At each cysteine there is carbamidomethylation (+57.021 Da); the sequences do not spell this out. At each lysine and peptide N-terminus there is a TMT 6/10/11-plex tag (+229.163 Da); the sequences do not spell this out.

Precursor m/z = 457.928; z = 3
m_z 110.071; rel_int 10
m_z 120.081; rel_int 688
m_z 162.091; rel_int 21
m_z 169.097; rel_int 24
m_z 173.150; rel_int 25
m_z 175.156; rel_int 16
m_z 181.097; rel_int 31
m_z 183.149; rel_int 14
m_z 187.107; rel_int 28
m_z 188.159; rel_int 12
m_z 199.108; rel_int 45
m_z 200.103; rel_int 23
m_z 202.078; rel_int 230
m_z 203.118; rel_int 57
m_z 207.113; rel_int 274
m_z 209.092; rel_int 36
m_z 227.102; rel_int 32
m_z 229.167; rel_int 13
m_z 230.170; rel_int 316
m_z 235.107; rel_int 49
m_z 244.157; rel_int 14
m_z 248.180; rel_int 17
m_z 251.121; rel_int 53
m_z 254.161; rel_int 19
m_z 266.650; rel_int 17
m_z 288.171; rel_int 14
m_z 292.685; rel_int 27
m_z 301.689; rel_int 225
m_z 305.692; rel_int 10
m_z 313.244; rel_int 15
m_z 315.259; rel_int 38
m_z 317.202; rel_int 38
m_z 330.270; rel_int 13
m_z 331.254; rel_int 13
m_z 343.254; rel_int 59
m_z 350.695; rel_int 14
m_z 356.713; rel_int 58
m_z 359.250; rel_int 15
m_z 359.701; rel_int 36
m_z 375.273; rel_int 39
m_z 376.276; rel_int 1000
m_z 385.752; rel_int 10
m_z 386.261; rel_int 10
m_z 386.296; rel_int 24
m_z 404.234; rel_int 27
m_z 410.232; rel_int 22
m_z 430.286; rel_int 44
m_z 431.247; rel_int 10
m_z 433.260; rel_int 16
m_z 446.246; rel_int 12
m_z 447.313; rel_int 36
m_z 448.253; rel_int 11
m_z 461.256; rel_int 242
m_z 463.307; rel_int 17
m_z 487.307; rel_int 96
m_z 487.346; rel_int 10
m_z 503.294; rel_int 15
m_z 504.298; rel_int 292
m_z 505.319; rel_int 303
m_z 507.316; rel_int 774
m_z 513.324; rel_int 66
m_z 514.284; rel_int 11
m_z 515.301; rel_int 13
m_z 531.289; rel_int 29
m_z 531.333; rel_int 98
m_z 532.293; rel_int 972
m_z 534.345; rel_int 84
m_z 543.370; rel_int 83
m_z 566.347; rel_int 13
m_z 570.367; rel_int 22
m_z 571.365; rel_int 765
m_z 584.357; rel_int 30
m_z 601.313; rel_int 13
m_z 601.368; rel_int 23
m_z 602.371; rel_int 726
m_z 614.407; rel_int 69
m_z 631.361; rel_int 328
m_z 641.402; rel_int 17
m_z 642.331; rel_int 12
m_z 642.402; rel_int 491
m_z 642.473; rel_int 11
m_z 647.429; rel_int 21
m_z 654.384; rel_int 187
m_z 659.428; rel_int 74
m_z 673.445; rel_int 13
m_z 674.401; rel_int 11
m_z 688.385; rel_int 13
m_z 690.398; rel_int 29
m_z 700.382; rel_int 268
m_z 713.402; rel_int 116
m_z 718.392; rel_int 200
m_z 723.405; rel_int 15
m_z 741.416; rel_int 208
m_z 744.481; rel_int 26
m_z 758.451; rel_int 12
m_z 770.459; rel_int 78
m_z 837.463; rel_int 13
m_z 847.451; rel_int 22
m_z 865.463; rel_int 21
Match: SSGAVSFMK
Estimated confidence: 99%
Other contenders: none
Elemental formula: C55[13C]8H104N12[15N]2O17S; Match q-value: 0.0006
Assigned peaks: 376.276 [y1], 507.316 [y2], 254.161 [y2(2+)], 654.384 [y3], 741.416 [y4], 317.202 [b1], 404.234 [b2], 461.256 [b3], 532.293 [b4], 631.361 [b5], 718.392 [b6], 865.463 [b7], 359.250 [y1-17], 723.405 [y4-18], 514.284 [b4-18], 700.382 [b6-18], 847.451 [b7-18], 433.260 [a3], 504.298 [a4], 690.398 [a6], 837.463 [a7], 169.097 [int. VS-18], 187.107 [int. VS], 207.113 [int. SF-28], 235.107 [int. SF], 120.081 [immonium F], 230.170 [cleaved tag]

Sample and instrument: The material is from Chryseobacterium sp. P567. Enzyme used for proteolysis: trypsin. The spectra come from Orbitrap Exploris 480, and fragmentation was by HCD.